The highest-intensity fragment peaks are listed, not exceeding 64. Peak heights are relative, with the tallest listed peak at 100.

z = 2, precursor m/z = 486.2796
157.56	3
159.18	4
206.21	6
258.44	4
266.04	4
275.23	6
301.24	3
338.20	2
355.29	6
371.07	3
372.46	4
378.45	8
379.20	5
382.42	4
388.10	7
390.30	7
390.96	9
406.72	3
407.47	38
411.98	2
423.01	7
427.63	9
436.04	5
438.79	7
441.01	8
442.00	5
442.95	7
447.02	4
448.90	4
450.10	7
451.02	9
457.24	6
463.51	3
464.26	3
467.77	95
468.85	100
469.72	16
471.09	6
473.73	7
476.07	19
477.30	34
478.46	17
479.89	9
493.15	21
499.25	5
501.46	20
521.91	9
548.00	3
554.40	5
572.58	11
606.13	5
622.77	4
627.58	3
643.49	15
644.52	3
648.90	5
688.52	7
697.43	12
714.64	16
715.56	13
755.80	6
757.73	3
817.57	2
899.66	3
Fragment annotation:
275.23	y2
501.46	y4
572.58	y5
643.49	y6
714.64	y7
407.47	y8++
159.18	b2
697.43	b8
554.40	y5-H2O
382.42	b5-H2O
301.24	a4
477.30	precursor-H2O++
644.52	y6 13C
Top hit: SAVAAAPEKK [0.99]
Modified residues: none | Backbone bonds with an ion: 6 of 9 | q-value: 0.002 | Residues whose order the peaks leave open: S1-A2, P7-E8

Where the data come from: Taxonomy: Selaginella moellendorffii. The proteins were cleaved with trypsin. Spectrometer: Orbitrap Fusion Lumos. Low-resolution MS/MS; allow 0.5 m/z on fragment masses.